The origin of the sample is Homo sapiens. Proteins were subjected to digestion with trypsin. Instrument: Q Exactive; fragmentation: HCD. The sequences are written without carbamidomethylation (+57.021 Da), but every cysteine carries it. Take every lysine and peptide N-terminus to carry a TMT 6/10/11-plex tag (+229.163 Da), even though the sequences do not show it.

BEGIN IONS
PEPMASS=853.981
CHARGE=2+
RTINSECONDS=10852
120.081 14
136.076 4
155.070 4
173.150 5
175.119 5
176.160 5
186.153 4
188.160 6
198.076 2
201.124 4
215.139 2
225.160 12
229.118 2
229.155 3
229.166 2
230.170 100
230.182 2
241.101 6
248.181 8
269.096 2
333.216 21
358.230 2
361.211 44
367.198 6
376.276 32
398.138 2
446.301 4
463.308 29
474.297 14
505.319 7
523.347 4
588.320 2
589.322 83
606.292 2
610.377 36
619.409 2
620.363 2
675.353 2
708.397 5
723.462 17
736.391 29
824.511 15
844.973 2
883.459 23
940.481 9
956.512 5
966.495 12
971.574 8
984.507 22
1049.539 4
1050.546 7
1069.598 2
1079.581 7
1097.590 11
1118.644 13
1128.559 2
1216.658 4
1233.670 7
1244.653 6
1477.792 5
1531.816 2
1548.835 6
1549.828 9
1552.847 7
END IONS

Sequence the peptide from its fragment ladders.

The precursor, m/z 853.981 with charge state 2+, has neutral mass 1705.947 Da.

y ladder (C-terminus first), start = water + proton (19.018):
y1 376.276: +357.258 = K(+229.16)
y2 463.308: +87.032 = S
y3 610.377: +147.069 = F
y4 723.462: +113.085 = L/I
y5 824.511: +101.049 = T
y6 971.574: +147.063 = F
y7 1118.644: +147.070 = F
y8 1233.670: +115.026 = D
MH+ minus the last y ion: 473.28 = a mass that would fit F + P, or L/I + M, after taking off the terminal +229.16

b fragments, read from the N-terminus, starting with one proton (1.007):
b1 361.211: +360.204 = M with the terminal +229.16
b2 474.297: +113.086 = L/I
b3 589.322: +115.025 = D
b4 736.391: +147.069 = F
b5 883.459: +147.068 = F
b6 984.507: +101.048 = T
b7 1097.590: +113.083 = L/I
b8 1244.653: +147.063 = F
What remains between the final b ion and the whole peptide (MH+, less water)? 444.29 = a mass that would fit K(+229.16) + S

Match: MLDFFTIFSK, calculated mass 1705.952 Da. Caveat: nothing in these steps tells L from I.

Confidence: confident
Peaks accounted for: y1 +K at 376.28, y2 +S at 463.31, y3 +F at 610.38, y4 +I at 723.46, y5 +T at 824.51, y6 +F at 971.57, y7 +F at 1118.64, y8 +D at 1233.67, b1 +M at 361.21, b2 +L at 474.30, b3 +D at 589.32, b4 +F at 736.39, b5 +F at 883.46, b6 +T at 984.51, b7 +I at 1097.59, b8 +F at 1244.65, b6-H2O at 966.50, b7-H2O at 1079.58, a1 at 333.22, a2 at 446.30, a4 at 708.40, a6 at 956.51, a7 at 1069.60, a8 at 1216.66, precursor-H2O^2 at 844.97, int. LD-CO at 201.12, int. TI at 215.14, int. LD at 229.12, imm F at 120.08, whole tag at 230.17